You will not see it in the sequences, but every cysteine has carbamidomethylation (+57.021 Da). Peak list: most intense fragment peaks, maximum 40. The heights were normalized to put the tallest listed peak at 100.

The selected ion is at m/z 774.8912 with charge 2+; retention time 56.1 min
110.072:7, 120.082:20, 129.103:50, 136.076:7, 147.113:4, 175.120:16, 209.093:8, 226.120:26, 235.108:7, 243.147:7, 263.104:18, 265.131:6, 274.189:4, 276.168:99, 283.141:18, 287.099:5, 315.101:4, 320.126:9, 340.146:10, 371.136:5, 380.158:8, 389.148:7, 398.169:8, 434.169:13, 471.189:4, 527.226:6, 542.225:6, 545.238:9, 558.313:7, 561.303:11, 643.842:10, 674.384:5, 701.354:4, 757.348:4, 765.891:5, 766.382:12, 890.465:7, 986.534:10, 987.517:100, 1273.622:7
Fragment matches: y(1) +R at 175.120; y(2) +T at 276.168; y(5) +GLN(deam) at 561.303; y(6) +L at 674.384; y(8) +DT at 890.465; y(9) +P at 987.517; y(10)++ +K at 558.313; y(12)++ +GN at 643.842; y(13)++ +D at 701.354; b(2) +FD at 263.104; b(3) +G at 320.126; b(4) +N at 434.169; b(12) at 1273.622; b(5)-NH3 at 545.238; a(2) at 235.108; prec-H2O++ at 765.891; prec-NH3++ at 766.382; int NK at 243.147; int DGN at 287.099; immonium F at 120.082
Shortlist:
#1 FDGNKPDTLGLN(deam)TR: 0.99
Mods: deamidation on N12; Precursor mass error: +6.4 ppm; Bond coverage: 10 of 13; Neutral mass: 1547.768 Da; Residues whose order the peaks leave open: D7-T8, G10-N12

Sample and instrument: The sample was prepared from Homo sapiens. Sample details: method: Q Exactive, LC-MS/MS. The proteins underwent trypsin digestion. The fragmentation method was HCD.